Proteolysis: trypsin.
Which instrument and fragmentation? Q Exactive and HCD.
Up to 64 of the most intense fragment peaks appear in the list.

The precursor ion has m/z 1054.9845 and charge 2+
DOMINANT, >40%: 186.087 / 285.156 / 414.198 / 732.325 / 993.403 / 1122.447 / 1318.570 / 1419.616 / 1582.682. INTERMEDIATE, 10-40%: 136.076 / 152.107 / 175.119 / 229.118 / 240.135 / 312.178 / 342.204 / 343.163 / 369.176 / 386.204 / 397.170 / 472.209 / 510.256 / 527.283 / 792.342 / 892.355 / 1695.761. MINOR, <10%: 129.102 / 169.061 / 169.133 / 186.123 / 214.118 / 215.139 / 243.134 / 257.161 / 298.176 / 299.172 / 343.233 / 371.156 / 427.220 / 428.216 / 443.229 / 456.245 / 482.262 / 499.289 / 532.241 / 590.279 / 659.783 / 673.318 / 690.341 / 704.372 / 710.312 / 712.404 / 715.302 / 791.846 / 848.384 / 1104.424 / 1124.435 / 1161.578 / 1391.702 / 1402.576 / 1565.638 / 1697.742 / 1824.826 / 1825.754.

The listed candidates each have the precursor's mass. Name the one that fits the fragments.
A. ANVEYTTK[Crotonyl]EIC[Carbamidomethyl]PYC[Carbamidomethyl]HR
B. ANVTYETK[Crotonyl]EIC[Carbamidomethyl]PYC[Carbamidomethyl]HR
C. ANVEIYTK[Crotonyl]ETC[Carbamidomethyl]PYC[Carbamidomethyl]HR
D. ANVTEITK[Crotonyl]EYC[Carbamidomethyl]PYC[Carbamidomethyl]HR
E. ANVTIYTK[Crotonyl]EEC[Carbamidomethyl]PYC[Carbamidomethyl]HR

C, ANVEIYTK[Crotonyl]ETC[Carbamidomethyl]PYC[Carbamidomethyl]HR. For the b and y ions, the match counts are 11 for A, 9 for B, 20 for C, 9 for D and 10 for E.

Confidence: 0.99
Peak assignments: Y immonium = 136.08 | b2-NH3 = 169.06 | y1 = 175.12 | b2 = 186.09 | NV-CO internal = 186.12 | NV internal = 214.12 | EI-CO internal = 215.14 | VE internal = 229.12 | EI internal = 243.13 | a3 = 257.16 | b3 = 285.16 | TK[Crotonyl] internal = 298.18 | y2 = 312.18 | VEI internal = 342.20 | NVE internal = 343.16 | a4 = 386.20 | b4-NH3 = 397.17 | b4 = 414.20 | TK[Crotonyl]E internal = 427.22 | NVEI internal = 456.25 | y3 = 472.21 | a5 = 499.29 | b5-NH3 = 510.26 | b5 = 527.28 | YTK[Crotonyl]E internal = 590.28 | y9(2+) = 659.78 | b6-NH3 = 673.32 | b6 = 690.34 | y10(2+) = 710.31 | y5-NH3 = 715.30 | y5 = 732.33 | y11(2+) = 791.85 | y11(2+) M+1 = 792.34 | y12(2+) = 848.38 | y6 = 892.36 | y7 = 993.40 | y8 = 1122.45 | y9 = 1318.57 | y10 = 1419.62 | y11 = 1582.68 | y12 = 1695.76